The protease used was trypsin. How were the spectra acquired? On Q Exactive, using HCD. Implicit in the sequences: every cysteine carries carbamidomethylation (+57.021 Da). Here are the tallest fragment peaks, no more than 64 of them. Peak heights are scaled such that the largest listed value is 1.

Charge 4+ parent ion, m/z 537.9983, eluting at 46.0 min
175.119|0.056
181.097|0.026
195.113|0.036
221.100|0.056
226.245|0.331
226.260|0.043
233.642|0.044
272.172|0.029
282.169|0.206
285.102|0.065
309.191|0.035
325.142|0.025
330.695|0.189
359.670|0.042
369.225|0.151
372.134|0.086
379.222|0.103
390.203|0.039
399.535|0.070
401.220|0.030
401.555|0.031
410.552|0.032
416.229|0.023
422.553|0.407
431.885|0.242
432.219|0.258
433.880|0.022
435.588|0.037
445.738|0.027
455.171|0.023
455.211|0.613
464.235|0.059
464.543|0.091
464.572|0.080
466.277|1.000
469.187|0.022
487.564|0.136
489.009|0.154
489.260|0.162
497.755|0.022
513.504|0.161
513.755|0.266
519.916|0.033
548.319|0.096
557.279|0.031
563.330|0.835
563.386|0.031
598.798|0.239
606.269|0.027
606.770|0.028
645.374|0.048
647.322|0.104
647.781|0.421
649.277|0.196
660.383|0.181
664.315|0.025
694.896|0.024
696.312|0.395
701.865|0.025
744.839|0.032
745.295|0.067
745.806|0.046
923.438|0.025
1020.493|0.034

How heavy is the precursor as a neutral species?
Using (m/z − 1.00728) × 4, the mass is 2147.964 Da.

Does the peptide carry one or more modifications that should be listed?
Yes, report oxidation on M2, phosphorylation on T6 and phosphorylation on T12.

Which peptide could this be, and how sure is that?
HM[Oxidation]SPPT[Phospho]PPKAAT[Phospho]PPPPPPR
Confidence in the match: very likely, 95%
Runners-up: n/a

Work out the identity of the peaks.
175.119 (y(1) +R), 272.172 (y(2) +P), 369.225 (y(3) +P), 466.277 (y(4) +P), 233.642 (y(4)++), 563.330 (y(5) +P), 282.169 (y(5)++), 660.383 (y(6) +P), 330.695 (y(6)++), 379.222 (y(7)++ +P), 701.865 (y(13)++), 285.102 (b(2) +HM[Oxidation]), 372.134 (b(3) +S), 469.187 (b(4) +P), 606.269 (b(11)++), 745.295 (b(13)++ +T[Phospho]P), 649.277 (b(6)-H3PO4), 325.142 (b(6)-H3PO4++), 557.279 (b(11)-H3PO4++), 647.781 (b(12)-H3PO4++), 696.312 (b(13)-H3PO4++), 744.839 (b(14)-H3PO4++), 513.504 (precursor-H3PO4++++), 195.113 (int PP), 513.755 (precursor-H3PO4++++ isotope), 606.770 (b(11)++ isotope)

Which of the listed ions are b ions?
b2, b3, b4, b11 and b13.

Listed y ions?
y1, y2, y3, y4, y5, y6, y7 and y13.

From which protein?
Putative extensin (At2g46630, Q9ZNU3), residues 100 to 118.

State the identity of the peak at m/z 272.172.
m/z 272.172 = y(2); the last 2 residues (PR), charge 1+.